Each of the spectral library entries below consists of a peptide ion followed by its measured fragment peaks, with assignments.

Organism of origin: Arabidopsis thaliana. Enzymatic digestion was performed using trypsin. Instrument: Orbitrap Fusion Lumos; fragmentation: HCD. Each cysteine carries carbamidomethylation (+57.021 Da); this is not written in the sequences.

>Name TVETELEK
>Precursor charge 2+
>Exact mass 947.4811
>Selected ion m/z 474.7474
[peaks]
115.050 (int. 2); 128.107 (int. 3); 129.102 (int. 8) y_1-H2O; 130.086 (int. 3) y_1-NH3; 136.076 (int. 1)
147.113 (int. 6) y_1; 155.081 (int. 2); 155.118 (int. 2); 157.061 (int. 2); 173.128 (int. 100) a_2
175.119 (int. 2); 183.113 (int. 1) b_2-H2O; 185.056 (int. 1); 195.076 (int. 1); 201.123 (int. 19) b_2
202.083 (int. 3); 213.087 (int. 3) internal ET-H2O; 215.139 (int. 1) internal EL-CO; 223.108 (int. 2); 229.118 (int. 2) internal VE
231.098 (int. 4) internal ET; 240.134 (int. 1); 243.134 (int. 3) internal EL; 258.145 (int. 5) y_2-H2O; 276.156 (int. 7) y_2
284.124 (int. 3); 324.120 (int. 2); 330.167 (int. 1) b_3; 342.130 (int. 7) internal ETE-H2O; 344.182 (int. 2) internal TEL
360.141 (int. 8) internal ETE; 383.192 (int. 2); 389.240 (int. 8) y_3; 427.219 (int. 1); 445.228 (int. 1)
455.214 (int. 3); 456.264 (int. 1); 500.273 (int. 1) y_4-H2O; 518.284 (int. 4) y_4; 584.257 (int. 1)
602.269 (int. 2); 609.287 (int. 4); 609.827 (int. 1); 610.309 (int. 3); 610.824 (int. 1)
619.330 (int. 12) y_5; 712.349 (int. 1); 730.361 (int. 14) y_6-H2O; 737.381 (int. 1); 748.372 (int. 56) y_6
836.447 (int. 1); 847.441 (int. 5) y_7
ID confidence: 0.99

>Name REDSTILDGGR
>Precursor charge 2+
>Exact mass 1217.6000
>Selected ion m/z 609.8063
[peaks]
129.102 (int. 2); 136.062 (int. 1); 147.112 (int. 1); 149.045 (int. 4); 157.108 (int. 2) y_1-H2O
158.092 (int. 3) y_1-NH3; 167.055 (int. 4); 175.119 (int. 6) y_1; 178.339 (int. 4); 201.124 (int. 3)
215.114 (int. 2) y_2-NH3; 221.084 (int. 8); 225.043 (int. 3); 239.095 (int. 15); 272.135 (int. 2) y_3-NH3
276.167 (int. 10); 281.051 (int. 3); 285.010 (int. 8); 286.150 (int. 2) b_2; 289.162 (int. 37) y_3
299.062 (int. 18); 329.190 (int. 2); 355.070 (int. 100); 359.030 (int. 1); 371.101 (int. 3)
373.081 (int. 4); 384.151 (int. 2) b_3-NH3; 387.163 (int. 3) y_4-NH3; 396.371 (int. 1); 400.984 (int. 2)
401.178 (int. 15) b_3; 404.191 (int. 2) y_4; 415.037 (int. 10); 418.995 (int. 6); 484.169 (int. 1)
488.215 (int. 2) b_4; 489.057 (int. 4); 500.248 (int. 1) y_5-NH3; 517.272 (int. 1) y_5; 546.639 (int. 1)
587.794 (int. 3); 589.256 (int. 2) b_5; 600.805 (int. 5) prec-H2O++; 601.294 (int. 26) prec-NH3++; 674.347 (int. 2) a_6
685.306 (int. 1) b_6-NH3; 702.345 (int. 4) b_6; 731.402 (int. 1) y_7; 798.393 (int. 1) b_7-NH3; 815.426 (int. 4) b_7
818.437 (int. 13) y_8; 832.452 (int. 2); 849.980 (int. 1); 871.470 (int. 1); 913.424 (int. 4) b_8-NH3
930.450 (int. 34) b_8; 933.460 (int. 4) y_9; 934.451 (int. 2); 943.448 (int. 8); 987.475 (int. 2) b_9
989.485 (int. 1); 1044.503 (int. 5) b_10; 1062.503 (int. 5) y_10; 1159.550 (int. 2)
ID confidence: 0.99

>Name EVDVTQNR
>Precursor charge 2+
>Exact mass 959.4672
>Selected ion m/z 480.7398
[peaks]
120.080 (int. 8); 121.089 (int. 8); 127.050 (int. 26); 129.102 (int. 30); 136.063 (int. 8)
136.075 (int. 62); 145.061 (int. 10); 147.112 (int. 9); 155.045 (int. 11); 169.097 (int. 7)
173.055 (int. 42); 175.119 (int. 45) y_1; 178.313 (int. 11); 183.113 (int. 30); 184.071 (int. 8)
186.123 (int. 10); 187.108 (int. 18); 193.097 (int. 14); 201.123 (int. 54) a_2; 211.108 (int. 15) b_2-H2O
212.066 (int. 7); 216.098 (int. 11); 229.119 (int. 8) b_2; 230.077 (int. 10); 235.622 (int. 21)
248.160 (int. 8); 262.086 (int. 9); 270.111 (int. 9); 274.188 (int. 11); 289.161 (int. 9) y_2
290.114 (int. 16); 294.180 (int. 7); 304.162 (int. 12); 317.154 (int. 20); 326.135 (int. 22) b_3-H2O
345.666 (int. 12); 347.135 (int. 44); 348.132 (int. 7); 365.147 (int. 17); 366.143 (int. 11)
385.170 (int. 7); 394.173 (int. 52); 397.210 (int. 8); 401.216 (int. 100); 401.269 (int. 9)
403.177 (int. 14); 417.221 (int. 20) y_3; 422.684 (int. 40); 452.229 (int. 7); 453.211 (int. 7)
470.237 (int. 96); 498.233 (int. 16); 501.242 (int. 8) y_4-NH3; 518.269 (int. 86) y_4; 550.206 (int. 9)
568.213 (int. 27); 617.341 (int. 22) y_5; 633.304 (int. 67); 690.324 (int. 86); 708.339 (int. 7)
731.281 (int. 7); 732.367 (int. 67) y_6; 746.406 (int. 17); 788.306 (int. 22)
ID confidence: 0.99

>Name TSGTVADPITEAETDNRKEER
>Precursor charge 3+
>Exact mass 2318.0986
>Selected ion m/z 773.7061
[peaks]
116.070 (int. 3); 129.102 (int. 4); 136.075 (int. 4); 161.092 (int. 10) a_2; 171.077 (int. 3) b_2-H2O
173.129 (int. 3) internal TV-CO; 175.119 (int. 10) y_1; 178.312 (int. 3); 183.148 (int. 3); 189.087 (int. 11) b_2
201.124 (int. 3) internal TV; 228.098 (int. 9) b_3-H2O; 240.134 (int. 6); 246.109 (int. 6) b_3; 257.124 (int. 9)
301.151 (int. 4); 304.162 (int. 9) y_2; 311.132 (int. 3); 315.464 (int. 3); 329.146 (int. 13) b_4-H2O
347.157 (int. 7) b_4; 356.194 (int. 8); 410.206 (int. 5); 416.226 (int. 6) y_6++; 418.266 (int. 10)
428.211 (int. 4) b_5-H2O; 433.204 (int. 3) y_3; 496.253 (int. 8); 514.263 (int. 6); 515.258 (int. 3) y_8-H2O++
517.338 (int. 9); 539.262 (int. 3); 563.283 (int. 3); 588.379 (int. 6); 609.336 (int. 9)
624.312 (int. 6); 729.412 (int. 3); 739.352 (int. 9) y_12++; 755.456 (int. 10); 756.435 (int. 10)
795.891 (int. 4) y_13++; 812.352 (int. 5); 822.407 (int. 3); 822.907 (int. 3); 831.445 (int. 7) y_6
835.412 (int. 5) y_14-H2O++; 835.910 (int. 13) y_14-NH3++; 841.888 (int. 4); 842.383 (int. 5); 844.419 (int. 100) y_14++
901.933 (int. 20) y_15++; 905.903 (int. 5); 928.938 (int. 6) y_16-NH3++; 929.444 (int. 7) y_7-NH3; 937.450 (int. 51) y_16++
938.937 (int. 5); 970.100 (int. 5); 974.441 (int. 4); 986.987 (int. 15) y_17++; 993.781 (int. 4)
1037.511 (int. 8) y_18++; 1066.019 (int. 13) y_19++; 1586.610 (int. 4); 1587.646 (int. 3)
ID confidence: 0.99

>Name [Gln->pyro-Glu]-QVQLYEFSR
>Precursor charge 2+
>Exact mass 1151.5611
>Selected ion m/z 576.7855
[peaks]
115.997 (int. 2); 118.033 (int. 2); 120.081 (int. 6) Imm-F; 120.480 (int. 2); 133.086 (int. 4)
136.075 (int. 8) Imm-Y; 140.871 (int. 3); 144.725 (int. 3); 150.810 (int. 3); 167.055 (int. 10)
169.027 (int. 3); 175.119 (int. 8) y_1; 178.341 (int. 10); 181.095 (int. 4); 181.926 (int. 3)
183.113 (int. 18) a_2; 197.129 (int. 4); 207.648 (int. 4); 211.108 (int. 13) b_2; 228.134 (int. 4) internal VQ
233.165 (int. 5); 239.095 (int. 35); 245.125 (int. 6) y_2-NH3; 257.062 (int. 4); 262.152 (int. 10) y_2
269.681 (int. 5); 285.011 (int. 13); 293.113 (int. 6) internal YE; 299.062 (int. 26); 311.172 (int. 5) a_3
339.167 (int. 93) b_3; 355.071 (int. 100); 373.081 (int. 7); 409.221 (int. 25) y_3; 415.038 (int. 15)
418.995 (int. 20); 434.176 (int. 4); 452.251 (int. 9) b_4; 462.735 (int. 10) y_7-H2O++; 520.253 (int. 4) y_4-H2O
524.755 (int. 4); 533.838 (int. 4); 538.264 (int. 43) y_4; 567.357 (int. 5); 568.358 (int. 10)
586.663 (int. 4); 701.328 (int. 90) y_5; 814.412 (int. 37) y_6; 925.421 (int. 5)
ID confidence: 0.99